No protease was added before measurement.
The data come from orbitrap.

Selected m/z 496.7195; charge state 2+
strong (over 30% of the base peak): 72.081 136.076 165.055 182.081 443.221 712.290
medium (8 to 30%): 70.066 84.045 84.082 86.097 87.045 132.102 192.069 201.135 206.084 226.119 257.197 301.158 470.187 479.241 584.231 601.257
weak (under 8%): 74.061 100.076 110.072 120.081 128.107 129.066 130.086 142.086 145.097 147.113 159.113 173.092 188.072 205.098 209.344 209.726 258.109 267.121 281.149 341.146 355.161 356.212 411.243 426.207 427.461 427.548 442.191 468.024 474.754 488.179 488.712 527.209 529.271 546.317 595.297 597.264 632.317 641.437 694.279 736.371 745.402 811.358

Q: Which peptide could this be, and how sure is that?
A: DPQEGGQVY
Reliability: 99%

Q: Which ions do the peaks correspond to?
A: imm P = 70.066, imm V = 72.081, imm E-H2O = 84.045, imm Y = 136.076, y1 = 182.081, int(PQ) = 226.119, int(QE) = 258.109, y2 = 281.149, b3 = 341.146, int(PQE) = 355.161, a4 = 442.191, b4 = 470.187, b5 = 527.209, b6 = 584.231, int(PQEGGQ) = 597.264, b7-H2O = 694.279, b7 = 712.290, b8 = 811.358

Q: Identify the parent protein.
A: Proteasome subunit beta type-6 (PSMB6, P28072), residues 138 to 146.

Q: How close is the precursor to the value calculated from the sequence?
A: Against the calculated m/z of 496.7196, the error is -0.2 ppm.